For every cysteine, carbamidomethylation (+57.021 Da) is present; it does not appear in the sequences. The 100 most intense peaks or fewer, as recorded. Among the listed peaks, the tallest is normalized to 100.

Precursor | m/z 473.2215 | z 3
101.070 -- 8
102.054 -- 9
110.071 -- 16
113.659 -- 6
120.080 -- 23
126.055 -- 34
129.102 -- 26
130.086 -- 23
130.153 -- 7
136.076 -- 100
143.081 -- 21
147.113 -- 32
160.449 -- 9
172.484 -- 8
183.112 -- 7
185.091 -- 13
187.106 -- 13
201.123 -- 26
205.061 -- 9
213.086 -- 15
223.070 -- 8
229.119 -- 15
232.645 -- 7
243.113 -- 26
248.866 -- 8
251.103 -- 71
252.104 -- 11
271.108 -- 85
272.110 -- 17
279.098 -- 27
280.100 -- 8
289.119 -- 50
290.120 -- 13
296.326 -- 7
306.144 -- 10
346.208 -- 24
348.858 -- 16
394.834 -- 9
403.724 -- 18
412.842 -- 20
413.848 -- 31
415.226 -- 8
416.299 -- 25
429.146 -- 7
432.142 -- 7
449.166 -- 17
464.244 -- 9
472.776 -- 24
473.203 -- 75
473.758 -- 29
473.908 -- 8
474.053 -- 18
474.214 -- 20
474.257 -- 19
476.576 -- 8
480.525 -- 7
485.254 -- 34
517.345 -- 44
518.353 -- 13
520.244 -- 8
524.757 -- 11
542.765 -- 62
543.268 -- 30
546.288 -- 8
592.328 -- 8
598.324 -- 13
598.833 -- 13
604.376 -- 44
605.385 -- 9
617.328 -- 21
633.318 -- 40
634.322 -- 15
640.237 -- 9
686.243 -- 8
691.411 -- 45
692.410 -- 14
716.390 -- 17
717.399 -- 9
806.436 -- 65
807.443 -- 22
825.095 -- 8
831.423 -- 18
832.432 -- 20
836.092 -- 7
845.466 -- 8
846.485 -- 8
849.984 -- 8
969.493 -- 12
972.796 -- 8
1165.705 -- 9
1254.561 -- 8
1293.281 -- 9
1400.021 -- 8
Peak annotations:
ion	m/z
y1 +K	147.113
y3 +IR	416.299
y4 +T	517.345
y5 +S	604.376
y6 +S	691.411
y6(2+)	346.208
y7 +D	806.436
y7(2+)	403.724
y8 +Y	969.493
y8(2+)	485.254
y9(2+) +D	542.765
b3 +(ac)-QYD	449.166
y1-H2O	129.102
y1-NH3	130.086
b3-NH3	432.142
a1	143.081
a2	306.144
immonium Q	101.070
immonium Y	136.076
y4 isotope	518.353
y9(2+) isotope	543.268
y5 isotope	605.385
y6 isotope	692.410
y7 isotope	807.443
Peptide: (ac)-QYDYDSSTIRK 0.90
Mods: acetylation on the N-terminus
Elemental formula: C61H92N16O23
Theoretical neutral mass: 1416.6521 Da
Error: -6.7 ppm
Share of listed intensity explained: 38%
Bond coverage: 8 of 10
Protein match: Protein Niban 1 (NIBAN1, Q9BZQ8)

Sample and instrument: Sample species: Homo sapiens. Enzymatic digestion was performed using trypsin. Fragment ions were generated by HCD.